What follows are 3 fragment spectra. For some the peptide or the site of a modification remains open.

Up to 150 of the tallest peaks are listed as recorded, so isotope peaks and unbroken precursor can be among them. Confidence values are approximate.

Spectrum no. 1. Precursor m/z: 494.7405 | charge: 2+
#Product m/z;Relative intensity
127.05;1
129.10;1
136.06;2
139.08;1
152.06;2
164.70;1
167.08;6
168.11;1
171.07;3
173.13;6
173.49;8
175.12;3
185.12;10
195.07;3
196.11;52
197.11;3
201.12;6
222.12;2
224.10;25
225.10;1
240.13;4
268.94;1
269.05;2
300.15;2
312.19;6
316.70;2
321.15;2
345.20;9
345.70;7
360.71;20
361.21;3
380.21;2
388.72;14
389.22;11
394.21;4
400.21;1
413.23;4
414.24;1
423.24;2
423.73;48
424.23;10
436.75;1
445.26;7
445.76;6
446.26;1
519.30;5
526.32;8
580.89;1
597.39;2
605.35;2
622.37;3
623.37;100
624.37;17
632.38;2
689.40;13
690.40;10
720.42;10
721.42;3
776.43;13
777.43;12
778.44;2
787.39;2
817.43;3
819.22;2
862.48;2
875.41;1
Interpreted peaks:
- y_1 +R(+10), 185.12
- y_2 +D, 300.15
- y_3 +L, 413.23
- y_4 +L, 526.32
- y_5 +P, 623.37
- y_5(2+), 312.19
- y_6 +P, 720.42
- y_6(2+), 360.71
- b_2 +TS(ph), 269.05
- b_2-H3PO4, 171.07
- y_6(2+) isotope, 361.21
- y_5 isotope, 624.37
- y_6 isotope, 721.42
First choice: TS(ph)PPLLDR(+10)
Reliability: more likely than not, 80%
Also possible: T(ph)SPPLLDR(+10), less likely, 15%
The doubt is over which residue is modified.

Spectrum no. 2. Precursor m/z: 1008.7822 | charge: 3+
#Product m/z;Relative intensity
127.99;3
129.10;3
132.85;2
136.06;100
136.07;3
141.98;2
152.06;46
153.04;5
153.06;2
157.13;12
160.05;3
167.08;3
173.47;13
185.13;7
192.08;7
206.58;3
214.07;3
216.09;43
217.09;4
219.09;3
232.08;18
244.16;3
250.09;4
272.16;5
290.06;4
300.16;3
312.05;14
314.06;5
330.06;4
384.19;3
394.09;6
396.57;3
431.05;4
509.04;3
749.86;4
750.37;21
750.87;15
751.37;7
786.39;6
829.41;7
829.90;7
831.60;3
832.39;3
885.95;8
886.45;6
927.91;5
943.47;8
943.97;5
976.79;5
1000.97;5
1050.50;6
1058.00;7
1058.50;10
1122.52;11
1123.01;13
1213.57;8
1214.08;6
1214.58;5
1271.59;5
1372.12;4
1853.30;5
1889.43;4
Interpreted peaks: no ion series assigned
First choice: no confident match

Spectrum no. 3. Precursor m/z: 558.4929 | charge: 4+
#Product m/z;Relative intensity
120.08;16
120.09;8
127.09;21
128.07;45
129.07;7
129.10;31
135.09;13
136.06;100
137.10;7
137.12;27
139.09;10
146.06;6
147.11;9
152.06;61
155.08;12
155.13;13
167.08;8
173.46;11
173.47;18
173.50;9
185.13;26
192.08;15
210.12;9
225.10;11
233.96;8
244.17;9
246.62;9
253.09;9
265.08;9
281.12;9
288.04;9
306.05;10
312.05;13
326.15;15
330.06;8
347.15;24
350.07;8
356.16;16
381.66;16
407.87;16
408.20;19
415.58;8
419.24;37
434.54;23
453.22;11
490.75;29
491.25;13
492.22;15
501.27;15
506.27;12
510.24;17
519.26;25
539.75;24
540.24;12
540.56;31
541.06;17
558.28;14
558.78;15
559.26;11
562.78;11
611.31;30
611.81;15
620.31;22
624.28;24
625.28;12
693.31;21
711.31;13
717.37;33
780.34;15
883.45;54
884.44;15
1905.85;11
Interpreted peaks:
- y_1 +R(+10), 185.13
- y_3 +PH, 419.24
- y_3(2+), 210.12
- y_4 +S, 506.27
- y_5 +N, 620.31
- y_6 +P, 717.37
- y_9(2+) +PPS(ph), 539.75
- y_18, 1905.85
- b_2 +HS, 225.10
- b_3 +T, 326.15
- b_5 +PS, 510.24
- b_6 +N, 624.28
- b_7 +S, 711.31
- b_7(2+), 356.16
- y_8-H3PO4, 883.45
- y_9-H3PO4(2+), 490.75
- y_10-H3PO4(2+), 519.26
- y_11-H3PO4(2+), 562.78
- y_12-H3PO4(2+), 611.31
- b_5-H2O, 492.22
- b_5-H2O(2+), 246.62
- b_7-H2O, 693.31
- b_7-H2O(2+), 347.15
- b_8-H2O, 780.34
- int. GP-CO, 127.09
- int. GP, 155.08
- y_9-H3PO4(2+) isotope, 491.25
- y_9(2+) isotope, 540.24
- y_12-H3PO4(2+) isotope, 611.81
- b_6 isotope, 625.28
- y_8-H3PO4 isotope, 884.44
First choice: HSTPSNSSNPSGPPS(ph)PNSPHR(+10)
Reliability: almost certain, 99%
Share of listed intensity explained: 46%

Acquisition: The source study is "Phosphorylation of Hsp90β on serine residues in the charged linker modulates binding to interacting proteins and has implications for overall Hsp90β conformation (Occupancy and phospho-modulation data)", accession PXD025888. The sample was taken from Homo sapiens. The mass spectrometer was Orbitrap Fusion.